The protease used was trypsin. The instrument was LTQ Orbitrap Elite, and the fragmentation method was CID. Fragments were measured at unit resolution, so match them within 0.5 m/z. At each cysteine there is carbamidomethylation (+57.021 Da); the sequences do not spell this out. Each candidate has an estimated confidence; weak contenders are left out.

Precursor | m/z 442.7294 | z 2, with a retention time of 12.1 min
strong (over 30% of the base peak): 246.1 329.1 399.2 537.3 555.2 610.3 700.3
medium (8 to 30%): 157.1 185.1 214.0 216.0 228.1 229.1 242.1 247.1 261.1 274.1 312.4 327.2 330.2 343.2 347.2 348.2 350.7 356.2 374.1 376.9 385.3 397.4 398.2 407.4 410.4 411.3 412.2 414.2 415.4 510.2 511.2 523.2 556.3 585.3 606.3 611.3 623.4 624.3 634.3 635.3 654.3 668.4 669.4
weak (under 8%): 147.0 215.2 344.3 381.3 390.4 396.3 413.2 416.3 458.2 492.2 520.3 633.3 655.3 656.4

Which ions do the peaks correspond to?
147.0 y_1, 157.1 a_2, 185.1 b_2, 261.1 y_2, 348.2 b_3, 356.2 y_3-18, 374.1 y_3, 399.2 y_6(2+), 511.2 b_4, 520.3 y_4-17, 537.3 y_4, 606.3 b_5-18, 700.3 y_5

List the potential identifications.
SPYYINK - 0.99

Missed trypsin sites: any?
No, none.

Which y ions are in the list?
y1, y2, y3, y4, y5 and y6.

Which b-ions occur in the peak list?
b2, b3 and b4.